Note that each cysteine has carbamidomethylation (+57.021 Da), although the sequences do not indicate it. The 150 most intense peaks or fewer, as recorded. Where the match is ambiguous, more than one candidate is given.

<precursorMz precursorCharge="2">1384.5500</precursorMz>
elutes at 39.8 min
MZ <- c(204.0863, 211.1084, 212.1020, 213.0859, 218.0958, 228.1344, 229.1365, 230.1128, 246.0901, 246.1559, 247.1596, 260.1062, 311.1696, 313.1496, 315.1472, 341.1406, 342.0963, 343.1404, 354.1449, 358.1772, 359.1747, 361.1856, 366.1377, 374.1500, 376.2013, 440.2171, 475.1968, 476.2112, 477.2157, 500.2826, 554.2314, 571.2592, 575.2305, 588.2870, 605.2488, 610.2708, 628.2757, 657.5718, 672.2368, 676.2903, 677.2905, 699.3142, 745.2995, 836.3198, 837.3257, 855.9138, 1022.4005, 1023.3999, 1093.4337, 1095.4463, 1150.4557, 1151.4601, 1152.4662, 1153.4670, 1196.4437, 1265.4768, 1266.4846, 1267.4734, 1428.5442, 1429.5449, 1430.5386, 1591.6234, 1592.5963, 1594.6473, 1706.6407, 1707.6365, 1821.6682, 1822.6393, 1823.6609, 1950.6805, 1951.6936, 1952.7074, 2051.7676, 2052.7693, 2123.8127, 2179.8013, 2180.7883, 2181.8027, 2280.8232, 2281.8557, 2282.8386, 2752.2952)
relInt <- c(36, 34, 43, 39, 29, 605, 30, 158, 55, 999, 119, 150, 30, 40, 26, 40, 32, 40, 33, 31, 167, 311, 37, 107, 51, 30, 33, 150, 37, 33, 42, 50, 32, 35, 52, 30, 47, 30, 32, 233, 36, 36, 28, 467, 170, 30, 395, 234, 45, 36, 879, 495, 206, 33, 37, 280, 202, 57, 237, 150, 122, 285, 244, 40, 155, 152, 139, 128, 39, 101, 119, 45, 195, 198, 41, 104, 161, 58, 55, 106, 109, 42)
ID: LNMQTGATEDDYYDGAWCAEDDAR selected as M+1 (90%)
PTMs: only the fixed ones; Elemental formula: C114H163N31O46S2; Bonds covered: 20 of 23; Source protein: Adipocyte enhancer-binding protein 1 (AEBP1, Q8IUX7); Location: 417-440; Neutral mass: 2767.085 Da (M+1 peak); Order not shown by the fragments: L1-N2, G6-A7, A23-R24
Assignments: {"211.11": "b2-NH3", "212.10": "int(QT-H2O)", "218.10": "int(NM-CO)", "228.13": "b2", "229.14": "b2 13C", "230.11": "int(QT)", "246.09": "int(NM)", "246.16": "y2", "247.16": "y2 13C", "260.11": "int(MQ)", "315.15": "int(GAW)", "359.17": "b3", "361.19": "y3", "374.15": "int(NMQ)", "475.20": "int(NMQT)", "476.21": "y4", "477.22": "y4 13C", "571.26": "b5-NH3", "588.29": "b5", "605.25": "y5", "628.28": "b6-NH3", "676.29": "y6", "677.29": "y6 13C", "699.31": "b7-NH3", "836.32": "y7", "837.33": "y7 13C", "1022.40": "y8", "1023.40": "y8 13C", "1093.43": "y9", "1150.46": "y10", "1151.46": "y10 13C", "1152.47": "y10 13C2", "1153.47": "y10 13C3", "1196.44": "y21-NH3 2+", "1265.48": "y11", "1266.48": "y11 13C", "1428.54": "y12", "1429.54": "y12 13C", "1430.54": "y12 13C2", "1591.62": "y13", "1706.64": "y14", "1707.64": "y14 13C", "1821.67": "y15", "1950.68": "y16", "1951.69": "y16 13C", "1952.71": "y16 13C2", "2051.77": "y17", "2052.77": "y17 13C", "2179.80": "y19", "2180.79": "y19 13C", "2181.80": "y19 13C2", "2280.82": "y20"}

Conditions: Species of origin: Homo sapiens. Sample conditions: material: lung tissue; clinical group: lung squamous cell carcinoma tumor; method: label-free LC-MS/MS, Q Exactive, basic reversed-phase fractionation; fraction: bRPLC fraction 02. enzyme=trypsin. The spectra were recorded with HCD fragmentation.